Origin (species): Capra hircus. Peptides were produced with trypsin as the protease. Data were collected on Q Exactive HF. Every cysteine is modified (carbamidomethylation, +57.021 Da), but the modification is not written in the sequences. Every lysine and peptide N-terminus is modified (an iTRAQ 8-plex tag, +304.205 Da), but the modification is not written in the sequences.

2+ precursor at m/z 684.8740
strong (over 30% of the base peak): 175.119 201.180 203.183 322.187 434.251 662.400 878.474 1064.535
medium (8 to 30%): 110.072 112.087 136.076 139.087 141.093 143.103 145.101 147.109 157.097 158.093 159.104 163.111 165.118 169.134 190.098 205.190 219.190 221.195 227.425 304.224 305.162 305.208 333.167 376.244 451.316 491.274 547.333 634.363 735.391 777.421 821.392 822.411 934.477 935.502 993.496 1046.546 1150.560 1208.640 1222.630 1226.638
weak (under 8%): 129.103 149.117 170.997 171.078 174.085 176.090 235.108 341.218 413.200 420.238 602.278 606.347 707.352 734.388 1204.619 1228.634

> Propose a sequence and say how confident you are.
ADTDGGLIFR
Posterior probability: 99%
Close rivals: none

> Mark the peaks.
Imm-R-NH3 (112.087), y1-NH3 (158.093), y1 (175.119), y2-NH3 (305.162), y2 (322.187), internal GGLI (341.218), b1 (376.244), b2 (491.274), y6 (662.400), b4 (707.352), y7 (777.421), b6 (821.392), y8 (878.474), b7 (934.477), y9 (993.496)

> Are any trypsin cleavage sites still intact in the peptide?
There are none.